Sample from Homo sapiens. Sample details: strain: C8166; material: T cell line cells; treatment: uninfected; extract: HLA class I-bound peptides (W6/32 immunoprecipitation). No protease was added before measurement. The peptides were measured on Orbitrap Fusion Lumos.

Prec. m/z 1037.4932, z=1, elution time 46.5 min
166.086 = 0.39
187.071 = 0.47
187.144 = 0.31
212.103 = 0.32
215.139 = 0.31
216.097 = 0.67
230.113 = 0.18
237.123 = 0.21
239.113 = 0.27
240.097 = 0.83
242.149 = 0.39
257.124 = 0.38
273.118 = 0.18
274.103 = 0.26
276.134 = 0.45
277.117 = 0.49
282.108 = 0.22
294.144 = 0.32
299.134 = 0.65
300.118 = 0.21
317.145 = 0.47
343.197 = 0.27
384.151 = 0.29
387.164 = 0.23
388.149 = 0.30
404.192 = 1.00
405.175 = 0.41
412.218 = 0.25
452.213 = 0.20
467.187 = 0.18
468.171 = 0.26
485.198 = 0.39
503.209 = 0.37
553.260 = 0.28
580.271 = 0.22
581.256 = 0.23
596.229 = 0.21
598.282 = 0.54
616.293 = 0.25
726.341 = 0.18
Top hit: GESQTLQQF - very strong
Theoretical neutral mass: 1036.4825 Da | Share of listed intensity explained: 45%
Peak annotations: y1 166.086; y2 294.144; b2 187.071; b3 274.103; b5 503.209; b6 616.293; y2-H2O 276.134; y3-H2O 404.192; b4-H2O 384.151; b5-H2O 485.198; b6-H2O 598.282; b7-H2O 726.341; internal SQT-H2O 299.134; internal SQT 317.145; internal QTL 343.197